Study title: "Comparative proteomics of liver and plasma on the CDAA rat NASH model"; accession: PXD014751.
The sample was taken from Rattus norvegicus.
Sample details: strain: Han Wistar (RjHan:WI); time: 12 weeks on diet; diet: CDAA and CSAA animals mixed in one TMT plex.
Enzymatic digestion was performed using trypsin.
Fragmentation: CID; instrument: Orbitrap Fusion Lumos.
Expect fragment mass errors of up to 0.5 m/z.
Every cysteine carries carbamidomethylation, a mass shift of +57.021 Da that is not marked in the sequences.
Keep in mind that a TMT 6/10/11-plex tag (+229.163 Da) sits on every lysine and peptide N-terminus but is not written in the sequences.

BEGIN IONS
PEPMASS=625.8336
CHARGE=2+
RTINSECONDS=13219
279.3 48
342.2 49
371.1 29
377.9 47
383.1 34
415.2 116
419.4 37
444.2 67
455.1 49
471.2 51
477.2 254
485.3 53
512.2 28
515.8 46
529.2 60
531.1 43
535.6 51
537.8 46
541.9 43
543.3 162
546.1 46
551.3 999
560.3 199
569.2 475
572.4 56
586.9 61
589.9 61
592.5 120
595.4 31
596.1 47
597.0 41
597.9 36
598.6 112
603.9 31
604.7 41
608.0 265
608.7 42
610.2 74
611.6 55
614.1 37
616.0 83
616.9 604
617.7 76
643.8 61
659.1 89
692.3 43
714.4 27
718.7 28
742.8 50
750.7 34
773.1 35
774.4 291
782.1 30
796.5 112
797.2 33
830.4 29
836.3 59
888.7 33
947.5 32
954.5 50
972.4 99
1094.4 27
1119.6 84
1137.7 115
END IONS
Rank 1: GQPFDPTFL
Estimated confidence: confident, 99%
Other possibilities: none close
Mass error: -1.5 ppm
Share of listed intensity explained: 30%
Bonds covered: 6 of 8
Source protein: Cytochrome P450 2E1 (Cyp2e1, P05182)
Residues: 163-171
Protein's organism: Rattus norvegicus
Peptide ends: one end was not made by the enzyme
Labelled peaks:
ion	m/z
y2	279.3
y4	477.2
y5	592.5
y7	836.3
b2	415.2
b3	512.2
b4	659.1
b5	774.4
b7	972.4
b8	1119.6
y8-17	947.5
b7-18	954.5
parent-18(2+)	616.9